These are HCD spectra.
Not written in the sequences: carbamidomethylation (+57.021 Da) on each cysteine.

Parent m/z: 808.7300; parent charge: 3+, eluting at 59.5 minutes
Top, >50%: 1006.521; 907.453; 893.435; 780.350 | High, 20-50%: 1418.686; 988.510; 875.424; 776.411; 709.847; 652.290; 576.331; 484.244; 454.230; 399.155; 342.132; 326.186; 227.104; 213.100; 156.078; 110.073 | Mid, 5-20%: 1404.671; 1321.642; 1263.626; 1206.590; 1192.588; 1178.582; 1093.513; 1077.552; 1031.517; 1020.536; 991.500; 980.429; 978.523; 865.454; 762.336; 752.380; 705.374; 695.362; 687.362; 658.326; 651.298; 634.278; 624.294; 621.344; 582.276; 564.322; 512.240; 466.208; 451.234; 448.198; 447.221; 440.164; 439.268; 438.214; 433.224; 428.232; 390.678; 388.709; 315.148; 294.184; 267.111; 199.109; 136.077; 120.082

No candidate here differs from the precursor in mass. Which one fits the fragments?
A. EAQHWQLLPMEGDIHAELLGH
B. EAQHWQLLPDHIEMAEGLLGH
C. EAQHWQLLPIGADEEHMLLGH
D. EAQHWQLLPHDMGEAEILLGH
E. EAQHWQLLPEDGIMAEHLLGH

Option: E; peptide: EAQHWQLLPEDGIMAEHLLGH. The matched b and y ions number 16 for A, 15 for B, 14 for C, 14 for D and 24 for E.

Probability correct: 90%
Peak identities: 1006.52 b8 | 893.44 b7 | 907.45 y8 | 780.35 b6 | 709.85 y13²⁺ | 110.07 immonium H | 1418.69 y13 | 156.08 y1 | 399.16 int. PEDG | 776.41 y7 | 342.13 int. PED | 213.10 y2 | 576.33 y5 | 875.42 b7-H2O | 652.29 b5 | 227.10 int. PE | 988.51 b8-H2O | 454.23 y8²⁺ | 326.19 y3 | 466.21 b4 | 762.34 b6-H2O | 1192.59 y11 | 1077.55 y10 | 512.24 int. PEDGI | 705.37 y6 | 199.11 int. PE-CO | 1404.67 b12 | 439.27 y4 | 447.22 b7²⁺ | 438.21 b7-H2O²⁺ | 624.29 a5 | 978.52 a8 | 1321.64 y12 | 448.20 b4-H2O | 390.68 b6²⁺ | 634.28 b5-H2O | 428.23 int. WQL | 388.71 y7²⁺ | 1020.54 y9 | 315.15 int. WQ | 267.11 int. EH | 451.23 int. AEHL | 687.36 y6-H2O